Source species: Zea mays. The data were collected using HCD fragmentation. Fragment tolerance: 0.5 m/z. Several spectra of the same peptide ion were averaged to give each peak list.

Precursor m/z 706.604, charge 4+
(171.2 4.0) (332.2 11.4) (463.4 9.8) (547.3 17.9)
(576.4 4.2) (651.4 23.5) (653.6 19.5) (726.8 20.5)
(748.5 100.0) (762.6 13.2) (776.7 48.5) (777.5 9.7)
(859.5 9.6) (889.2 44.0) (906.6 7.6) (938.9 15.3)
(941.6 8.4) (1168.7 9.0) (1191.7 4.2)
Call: M(+15.99)HFDPVVVLNHFVAPGVAEPSTMGGAK
Match confidence: good, 90%
Monoisotopic mass: 2822.3884 Da | Explained intensity: 89% | Backbone bonds with an ion: 12 of 26 | Source protein: Small ribosomal subunit protein uS3m (RPS3, P27928) | Taxon: Zea mays
Interpreted peaks:
- 332.2: y4
- 463.4: y5
- 547.3: b4
- 651.4: y7
- 653.6: b11^2
- 726.8: b12^2
- 748.5: y8
- 776.7: b13^2
- 859.5: y9-H2O
- 889.2: b16^2
- 938.9: b17^2
- 941.6: b8
- 1168.7: b10